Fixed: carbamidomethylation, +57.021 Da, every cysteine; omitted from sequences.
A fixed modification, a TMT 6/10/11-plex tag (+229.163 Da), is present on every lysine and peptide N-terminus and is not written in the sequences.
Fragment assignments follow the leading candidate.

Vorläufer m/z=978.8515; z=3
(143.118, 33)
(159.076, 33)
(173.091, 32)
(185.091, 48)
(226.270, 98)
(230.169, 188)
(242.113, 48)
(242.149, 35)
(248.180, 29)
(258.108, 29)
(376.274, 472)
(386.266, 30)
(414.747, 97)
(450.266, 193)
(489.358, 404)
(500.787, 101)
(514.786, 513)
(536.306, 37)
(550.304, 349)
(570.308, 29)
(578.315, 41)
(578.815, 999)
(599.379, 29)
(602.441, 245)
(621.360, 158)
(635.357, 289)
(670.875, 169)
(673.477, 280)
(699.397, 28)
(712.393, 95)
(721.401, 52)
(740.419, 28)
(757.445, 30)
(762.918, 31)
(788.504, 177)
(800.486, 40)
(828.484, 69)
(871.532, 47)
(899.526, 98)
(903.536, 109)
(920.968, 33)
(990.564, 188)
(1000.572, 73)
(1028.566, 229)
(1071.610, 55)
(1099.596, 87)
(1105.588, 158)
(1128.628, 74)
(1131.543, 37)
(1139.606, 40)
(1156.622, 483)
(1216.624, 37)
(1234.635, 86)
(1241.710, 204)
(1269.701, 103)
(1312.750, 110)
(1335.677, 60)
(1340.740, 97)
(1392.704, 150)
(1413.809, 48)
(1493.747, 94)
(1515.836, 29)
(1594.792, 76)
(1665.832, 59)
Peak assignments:
y1: 376.274
y2: 489.358
y3: 602.441
y4: 673.477
y5: 788.504
y6: 903.536
y7: 990.564
y8: 1105.588
y9: 1234.635
y10: 1335.677
y11: 1392.704
y12: 1493.747
y13: 1594.792
y14: 1665.832
b1: 386.266
b4: 599.379
b6: 757.445
b7: 828.484
b7^2: 414.747
b8: 899.526
b8^2: 450.266
b9: 1028.566
b9^2: 514.786
b10: 1099.596
b10^2: 550.304
b11: 1156.622
b11^2: 578.815
b12: 1269.701
b12^2: 635.357
b13: 1340.740
b13^2: 670.875
b14^2: 721.401
b22^2: 1131.543
y9-H2O: 1216.624
b6-NH3: 740.419
b11-NH3: 1139.606
b14-H2O^2: 712.393
b15-H2O^2: 762.918
a7: 800.486
a8: 871.532
a9: 1000.572
a10: 1071.610
a11: 1128.628
a12: 1241.710
a13: 1312.750
internal AS: 159.076
internal AT: 173.091
internal AGI: 242.149
internal EAG: 258.108
whole tag: 230.169
Peptide: RAAAASAAEAGIATTGTEDSDDALLK (99%)
Modified residues: only the fixed ones; Chemical formula: C117[13C]8H210N32[15N]2O46; Calculated mass: 2933.5348 Da; Precursor error: -0.7 ppm; Matched intensity: 91%; Bonds covered: 22 of 25; Organism: Homo sapiens

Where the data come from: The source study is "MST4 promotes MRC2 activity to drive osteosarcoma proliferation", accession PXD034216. The sample comes from Homo sapiens. Conditions of this sample: strain: SaOS-2; material: osteosarcoma cells; tmt mix: MST4 overexpression and empty vector control, three replicates each. The sample was digested using trypsin. These are HCD spectra acquired on Orbitrap Fusion.